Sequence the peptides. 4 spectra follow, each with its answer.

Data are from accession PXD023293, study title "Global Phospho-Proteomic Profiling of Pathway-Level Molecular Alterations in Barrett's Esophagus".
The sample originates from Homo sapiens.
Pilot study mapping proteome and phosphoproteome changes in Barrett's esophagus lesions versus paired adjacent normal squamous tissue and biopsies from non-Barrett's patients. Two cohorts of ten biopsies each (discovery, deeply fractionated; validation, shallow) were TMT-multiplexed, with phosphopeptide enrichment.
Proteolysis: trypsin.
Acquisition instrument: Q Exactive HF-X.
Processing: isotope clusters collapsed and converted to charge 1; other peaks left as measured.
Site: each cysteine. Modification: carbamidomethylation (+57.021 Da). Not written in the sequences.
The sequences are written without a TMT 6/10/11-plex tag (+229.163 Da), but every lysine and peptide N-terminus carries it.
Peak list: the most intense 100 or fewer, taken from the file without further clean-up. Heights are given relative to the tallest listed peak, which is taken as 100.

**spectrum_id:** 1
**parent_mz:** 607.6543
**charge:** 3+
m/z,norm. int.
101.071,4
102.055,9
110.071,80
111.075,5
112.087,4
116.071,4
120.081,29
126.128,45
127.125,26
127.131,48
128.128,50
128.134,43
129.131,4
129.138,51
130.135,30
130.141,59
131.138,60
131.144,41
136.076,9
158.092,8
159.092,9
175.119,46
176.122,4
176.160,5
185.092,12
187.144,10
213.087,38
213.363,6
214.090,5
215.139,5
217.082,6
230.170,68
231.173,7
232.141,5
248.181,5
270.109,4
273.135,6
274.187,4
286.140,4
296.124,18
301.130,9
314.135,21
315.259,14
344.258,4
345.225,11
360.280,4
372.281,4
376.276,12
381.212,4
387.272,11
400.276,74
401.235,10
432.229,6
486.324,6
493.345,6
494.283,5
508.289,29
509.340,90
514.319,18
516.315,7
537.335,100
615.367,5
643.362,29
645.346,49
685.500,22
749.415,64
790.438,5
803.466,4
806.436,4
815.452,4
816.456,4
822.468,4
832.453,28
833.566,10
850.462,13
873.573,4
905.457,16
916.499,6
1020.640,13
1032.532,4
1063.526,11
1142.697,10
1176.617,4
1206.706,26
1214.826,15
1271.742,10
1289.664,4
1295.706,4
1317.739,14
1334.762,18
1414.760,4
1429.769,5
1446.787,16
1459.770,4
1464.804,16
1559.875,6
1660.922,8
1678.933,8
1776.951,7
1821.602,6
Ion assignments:
175.119  y1
232.141  y2
345.225  y3
508.289  y4
645.346  y5
815.452  y7
916.499  y8
401.235  b2
514.319  b3
643.362  b4
905.457  b6
1063.526  b8
1176.617  b9
158.092  y1-NH3
486.324  a3
615.367  a4
102.055  imm E
110.071  imm H
112.087  imm R-NH3
120.081  imm F
136.076  imm Y
230.170  intact tag
126.128  tag reporter
127.125  tag reporter
127.131  tag reporter
128.128  tag reporter
128.134  tag reporter
129.131  tag reporter
129.138  tag reporter
130.135  tag reporter
130.141  tag reporter
131.138  tag reporter
131.144  tag reporter
111.075  imm H iso1
176.122  y1 iso1
231.173  intact tag iso1
816.456  y7 iso1
Best match: NGLEFDTGIHYIGR
Chance of being right: 0.99
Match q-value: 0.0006
Taxon: Homo sapiens
Neutral mass: 1819.941 Da

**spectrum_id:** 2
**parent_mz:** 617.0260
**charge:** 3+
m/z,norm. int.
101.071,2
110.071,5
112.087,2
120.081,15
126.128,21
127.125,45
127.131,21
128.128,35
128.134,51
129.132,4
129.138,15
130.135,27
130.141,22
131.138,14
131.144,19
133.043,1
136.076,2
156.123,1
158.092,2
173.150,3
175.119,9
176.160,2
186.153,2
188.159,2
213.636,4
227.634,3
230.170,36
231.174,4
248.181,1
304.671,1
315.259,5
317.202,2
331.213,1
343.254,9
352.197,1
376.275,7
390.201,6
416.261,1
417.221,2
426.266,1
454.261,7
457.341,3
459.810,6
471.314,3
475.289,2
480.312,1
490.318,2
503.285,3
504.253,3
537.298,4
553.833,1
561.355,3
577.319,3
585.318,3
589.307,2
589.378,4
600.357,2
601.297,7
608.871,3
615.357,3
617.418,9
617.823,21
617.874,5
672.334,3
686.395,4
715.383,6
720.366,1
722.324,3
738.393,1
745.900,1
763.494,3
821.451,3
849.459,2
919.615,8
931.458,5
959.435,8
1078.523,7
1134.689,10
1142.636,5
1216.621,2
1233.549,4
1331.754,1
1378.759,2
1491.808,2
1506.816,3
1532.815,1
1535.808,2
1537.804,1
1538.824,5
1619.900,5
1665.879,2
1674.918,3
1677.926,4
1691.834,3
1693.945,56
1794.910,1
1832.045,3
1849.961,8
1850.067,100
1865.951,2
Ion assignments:
376.275  y1
490.318  y2
561.355  y3
459.810  y4(2+)
1134.689  y6
1378.759  y8
1506.816  y9
343.254  b1
471.314  b2
600.357  b3
715.383  b4
931.458  b6
315.259  a1
101.071  imm Q
230.170  intact tag
126.128  tag reporter
127.125  tag reporter
127.131  tag reporter
128.128  tag reporter
128.134  tag reporter
129.132  tag reporter
129.138  tag reporter
130.135  tag reporter
130.141  tag reporter
131.138  tag reporter
131.144  tag reporter
231.174  intact tag iso1
Best match: LQEDTDKANK
Chance of being right: 0.90
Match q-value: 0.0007
Taxon: Homo sapiens
Neutral mass: 1848.056 Da

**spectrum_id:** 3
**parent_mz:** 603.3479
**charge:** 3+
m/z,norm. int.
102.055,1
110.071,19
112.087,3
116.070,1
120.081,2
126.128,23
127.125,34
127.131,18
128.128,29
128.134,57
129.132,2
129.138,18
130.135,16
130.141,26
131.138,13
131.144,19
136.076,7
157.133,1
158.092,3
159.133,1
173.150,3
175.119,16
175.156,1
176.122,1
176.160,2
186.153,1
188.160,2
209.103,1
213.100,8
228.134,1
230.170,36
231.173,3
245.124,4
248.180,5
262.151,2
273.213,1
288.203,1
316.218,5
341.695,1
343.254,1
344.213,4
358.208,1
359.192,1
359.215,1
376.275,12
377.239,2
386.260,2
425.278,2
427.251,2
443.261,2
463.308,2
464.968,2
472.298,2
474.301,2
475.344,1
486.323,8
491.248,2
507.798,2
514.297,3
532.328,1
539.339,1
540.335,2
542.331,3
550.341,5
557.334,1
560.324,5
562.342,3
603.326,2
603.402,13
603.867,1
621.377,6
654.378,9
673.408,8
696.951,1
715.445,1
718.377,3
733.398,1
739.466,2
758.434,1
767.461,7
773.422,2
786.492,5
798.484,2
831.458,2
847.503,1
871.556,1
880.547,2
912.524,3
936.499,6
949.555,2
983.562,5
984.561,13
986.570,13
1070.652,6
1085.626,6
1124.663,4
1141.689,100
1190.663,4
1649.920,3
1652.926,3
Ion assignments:
376.275  y1
463.308  y2
550.341  y3
621.377  y4
758.434  y5
560.324  b4
673.408  b5
786.492  b6
949.555  b7
532.328  y3-H2O
110.071  imm H
136.076  imm Y
230.170  intact tag
126.128  tag reporter
127.125  tag reporter
127.131  tag reporter
128.128  tag reporter
128.134  tag reporter
129.132  tag reporter
129.138  tag reporter
130.135  tag reporter
130.141  tag reporter
131.138  tag reporter
131.144  tag reporter
231.173  intact tag iso1
Best match: GATTLIYTHASSK
Chance of being right: 0.99
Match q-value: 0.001
Taxon: Homo sapiens
Neutral mass: 1807.022 Da

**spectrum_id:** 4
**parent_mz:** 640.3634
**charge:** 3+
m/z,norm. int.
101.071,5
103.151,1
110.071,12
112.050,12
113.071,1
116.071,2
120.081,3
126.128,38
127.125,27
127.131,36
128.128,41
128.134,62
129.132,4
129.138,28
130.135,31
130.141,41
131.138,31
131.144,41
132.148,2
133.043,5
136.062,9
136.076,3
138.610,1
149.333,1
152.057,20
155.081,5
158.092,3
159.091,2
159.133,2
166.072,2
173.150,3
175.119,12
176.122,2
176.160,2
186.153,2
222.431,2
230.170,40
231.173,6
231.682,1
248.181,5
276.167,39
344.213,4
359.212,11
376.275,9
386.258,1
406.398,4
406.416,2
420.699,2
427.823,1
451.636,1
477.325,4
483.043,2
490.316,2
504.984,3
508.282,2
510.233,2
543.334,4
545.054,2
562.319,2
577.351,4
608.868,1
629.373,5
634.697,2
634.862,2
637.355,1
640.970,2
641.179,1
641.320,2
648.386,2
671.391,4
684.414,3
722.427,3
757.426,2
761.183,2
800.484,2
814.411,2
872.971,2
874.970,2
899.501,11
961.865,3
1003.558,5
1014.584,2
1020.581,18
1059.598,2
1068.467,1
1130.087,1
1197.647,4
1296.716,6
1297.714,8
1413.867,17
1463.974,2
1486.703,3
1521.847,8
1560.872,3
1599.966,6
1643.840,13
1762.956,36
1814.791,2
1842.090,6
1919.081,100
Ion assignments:
175.119  y1
1020.581  y6
1560.872  y11
359.212  b1
543.334  b3
671.391  b4
899.501  b6
158.092  y1-NH3
1003.558  y6-NH3
1919.081  precursor
101.071  imm Q
133.043  imm C(cam)
230.170  intact tag
126.128  tag reporter
127.125  tag reporter
127.131  tag reporter
128.128  tag reporter
128.134  tag reporter
129.132  tag reporter
129.138  tag reporter
130.135  tag reporter
130.141  tag reporter
131.138  tag reporter
131.144  tag reporter
132.148  tag reporter iso1
176.122  y1 iso1
231.173  intact tag iso1
Best match: ELAQLDQSICKR
Chance of being right: 0.90
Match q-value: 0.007
Taxon: Homo sapiens
Neutral mass: 1918.068 Da